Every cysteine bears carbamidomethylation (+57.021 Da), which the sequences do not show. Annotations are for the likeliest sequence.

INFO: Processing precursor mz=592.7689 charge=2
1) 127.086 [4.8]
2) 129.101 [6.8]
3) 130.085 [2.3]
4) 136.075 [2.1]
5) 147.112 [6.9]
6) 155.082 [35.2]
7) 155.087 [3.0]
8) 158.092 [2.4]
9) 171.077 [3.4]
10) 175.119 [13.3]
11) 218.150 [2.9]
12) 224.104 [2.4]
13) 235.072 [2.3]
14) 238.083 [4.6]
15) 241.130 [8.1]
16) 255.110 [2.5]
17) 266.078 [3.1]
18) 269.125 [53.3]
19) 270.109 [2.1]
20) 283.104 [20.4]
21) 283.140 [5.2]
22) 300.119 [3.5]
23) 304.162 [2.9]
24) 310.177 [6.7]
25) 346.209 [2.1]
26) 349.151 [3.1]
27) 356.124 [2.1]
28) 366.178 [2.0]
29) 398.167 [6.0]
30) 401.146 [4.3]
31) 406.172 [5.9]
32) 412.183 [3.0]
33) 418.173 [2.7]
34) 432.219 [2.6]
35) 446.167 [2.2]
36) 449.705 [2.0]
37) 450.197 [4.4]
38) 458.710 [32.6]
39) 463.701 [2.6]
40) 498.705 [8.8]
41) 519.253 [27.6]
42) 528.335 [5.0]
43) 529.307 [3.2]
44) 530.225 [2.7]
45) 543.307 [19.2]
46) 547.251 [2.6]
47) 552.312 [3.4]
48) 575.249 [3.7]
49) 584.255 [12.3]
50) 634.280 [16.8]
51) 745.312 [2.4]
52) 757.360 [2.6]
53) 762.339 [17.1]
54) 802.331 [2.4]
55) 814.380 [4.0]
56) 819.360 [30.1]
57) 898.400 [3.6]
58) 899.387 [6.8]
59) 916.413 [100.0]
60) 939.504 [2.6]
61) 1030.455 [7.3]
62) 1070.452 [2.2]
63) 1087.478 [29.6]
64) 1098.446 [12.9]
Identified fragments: 175.119 y1 +R, 304.162 y2 +E, 432.219 y3 +Q, 519.253 y4 +S, 634.280 y5 +D, 762.339 y6 +Q, 819.360 y7 +G, 916.413 y8 +P, 458.710 y8++, 1030.455 y9 +N, 1087.478 y10 +G, 155.082 b2 +PG, 269.125 b3 +N, 366.178 b4 +P, 158.092 y1-NH3, 745.312 y6-NH3, 802.331 y7-NH3, 898.400 y8-H2O, 899.387 y8-NH3, 449.705 y8-H2O++, 450.197 y8-NH3++, 1070.452 y10-NH3, 349.151 b4-NH3, 406.172 b5-NH3, 127.086 a2, 241.130 a3, 584.255 precursor-NH3++, 283.140 internal PGQ, 398.167 internal PGQD
Top hit: PGNPGQDSQER (prob. 99%)
PTMs: none
Elemental formula: C46H73N17O20
Calculated monoisotopic mass: 1183.5218 Da
Mass error: +1.2 ppm
Backbone bonds with an ion: 10 of 10
From protein: Collagen alpha-3(VI) chain (COL6A3, P12111)
Residues: 2157-2167
Order not shown by the fragments: none

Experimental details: The analysed material came from Homo sapiens. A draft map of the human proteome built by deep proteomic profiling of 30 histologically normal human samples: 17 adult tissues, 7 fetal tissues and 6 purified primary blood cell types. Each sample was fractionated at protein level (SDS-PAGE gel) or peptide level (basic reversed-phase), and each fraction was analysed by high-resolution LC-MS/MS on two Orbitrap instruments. Frag. method: HCD.